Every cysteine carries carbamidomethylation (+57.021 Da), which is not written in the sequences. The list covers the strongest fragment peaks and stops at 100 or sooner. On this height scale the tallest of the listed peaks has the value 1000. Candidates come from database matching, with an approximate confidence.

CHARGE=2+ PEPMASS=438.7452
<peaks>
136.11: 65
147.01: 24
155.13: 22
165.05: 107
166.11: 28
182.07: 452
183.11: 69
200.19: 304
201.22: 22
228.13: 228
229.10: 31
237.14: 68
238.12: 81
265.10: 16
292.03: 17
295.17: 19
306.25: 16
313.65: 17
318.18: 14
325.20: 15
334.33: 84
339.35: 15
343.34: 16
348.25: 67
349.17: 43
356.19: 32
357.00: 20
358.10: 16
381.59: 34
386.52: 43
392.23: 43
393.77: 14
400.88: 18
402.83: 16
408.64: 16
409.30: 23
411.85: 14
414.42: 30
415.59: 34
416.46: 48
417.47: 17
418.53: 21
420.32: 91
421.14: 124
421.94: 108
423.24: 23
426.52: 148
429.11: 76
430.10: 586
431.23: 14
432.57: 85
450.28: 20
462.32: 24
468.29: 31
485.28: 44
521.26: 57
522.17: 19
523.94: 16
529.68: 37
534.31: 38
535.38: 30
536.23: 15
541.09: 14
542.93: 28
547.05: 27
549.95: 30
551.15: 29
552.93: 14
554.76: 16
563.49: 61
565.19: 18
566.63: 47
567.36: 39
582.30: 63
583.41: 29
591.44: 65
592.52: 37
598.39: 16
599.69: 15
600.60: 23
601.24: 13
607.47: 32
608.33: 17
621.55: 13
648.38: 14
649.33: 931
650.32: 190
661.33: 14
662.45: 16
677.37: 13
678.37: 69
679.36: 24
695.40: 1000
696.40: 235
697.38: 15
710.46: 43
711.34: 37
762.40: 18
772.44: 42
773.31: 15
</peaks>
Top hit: NLKEPLY
Assignment confidence: 0.99
Lower-ranked matches: none
PTMs: none
Molecular formula: C41H65N9O12
Error: +0.7 ppm
Matched intensity: 63%
Bond coverage: 5 of 6
Protein: Agrin (AGRN, O00468)
Position in protein: 1762-1768
Measured neutral mass: 875.476 Da
Assigned peaks:
136.11  immonium Y
165.05  y1-NH3
182.07  y1
200.19  a2
228.13  b2
356.19  b3
392.23  y3
430.10  precursor-H2O++
468.29  b4-NH3
485.28  b4
521.26  y4
522.17  y4 isotope
582.30  b5
583.41  b5 isotope
649.33  y5
650.32  y5 isotope
678.37  b6-NH3
679.36  b6-NH3 isotope
695.40  b6
696.40  b6 isotope

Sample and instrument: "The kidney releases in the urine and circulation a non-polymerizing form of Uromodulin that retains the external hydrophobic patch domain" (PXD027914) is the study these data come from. The sample comes from Homo sapiens. Experimental condition: method: Orbitrap Fusion Lumos, chymotrypsin digest, CID. Protease: chymotrypsin. Dissociation method: CID. Fragments were measured at unit resolution, so match them within 0.5 m/z.